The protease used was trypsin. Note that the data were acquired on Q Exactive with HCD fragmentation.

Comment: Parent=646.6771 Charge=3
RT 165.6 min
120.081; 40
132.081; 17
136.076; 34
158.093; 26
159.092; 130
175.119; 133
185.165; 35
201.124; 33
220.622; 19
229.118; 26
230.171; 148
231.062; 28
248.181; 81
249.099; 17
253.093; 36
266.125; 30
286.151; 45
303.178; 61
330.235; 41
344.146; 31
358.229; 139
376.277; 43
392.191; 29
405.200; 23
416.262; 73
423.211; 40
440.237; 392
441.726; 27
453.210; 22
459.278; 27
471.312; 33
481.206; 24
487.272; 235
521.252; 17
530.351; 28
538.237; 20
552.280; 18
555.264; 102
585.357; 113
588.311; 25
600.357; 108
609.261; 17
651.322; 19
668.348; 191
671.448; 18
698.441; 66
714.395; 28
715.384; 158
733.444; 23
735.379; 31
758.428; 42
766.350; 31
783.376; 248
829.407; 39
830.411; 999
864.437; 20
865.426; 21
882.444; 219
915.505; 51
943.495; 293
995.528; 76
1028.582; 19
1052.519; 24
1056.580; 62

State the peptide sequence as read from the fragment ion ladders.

Precursor m/z 646.6771 at 3+ works out to 1937.009 Da neutral mass.

The y series goes from the C-terminus, and its starting value is water plus a proton (19.018):
y1 175.119: +156.101 = R
y2 303.178: +128.059 = Q
y3 440.237: +137.059 = H
y4 555.264: +115.027 = D
y5 668.348: +113.084 = L/I
y6 783.376: +115.028 = D
y7 882.444: +99.068 = V
y8 995.528: +113.084 = L/I
From the final y ion to the whole peptide (MH+): 942.49 = a gap, not read here

b ladder, starting at 1.007 for a proton, read from the N-terminus:
b1 358.229: +357.222 = Q with the terminal +229.16
b2 487.272: +129.043 = E
b3 600.357: +113.085 = L/I
b4 715.384: +115.027 = D
b5 830.411: +115.027 = D
b6 943.495: +113.084 = L/I
b7 1056.580: +113.085 = L/I

[TMT6plex]-QELDDLLVDLDHQR matches; calculated mass 1937.006 Da. The mass differences alone cannot distinguish L from I.

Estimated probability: 0.99
Fragment assignments:
b5: 830.411
y3: 440.237
b6: 943.495
y6: 783.376
b2: 487.272
y7: 882.444
y5: 668.348
b4: 715.384
whole tag: 230.171
b1: 358.229
y1: 175.119
b3: 600.357
y4: 555.264
y8: 995.528
b7: 1056.580
y2: 303.178
a6: 915.505
y2-NH3: 286.151
a1: 330.235
y3-NH3: 423.211
int(DH): 253.093
int(LD-CO): 201.124
int(LDD): 344.146
y6-NH3: 766.350
int(HQ): 266.125
y6 2+: 392.191
int(DD): 231.062
y7 2+: 441.726
a2: 459.278
y1-NH3: 158.093
int(LD): 229.118
int(DLDH): 481.206
y7-NH3: 865.426
y4-NH3: 538.237
y7-H2O: 864.437
y3 2+: 220.622
y5-NH3: 651.322
a7: 1028.582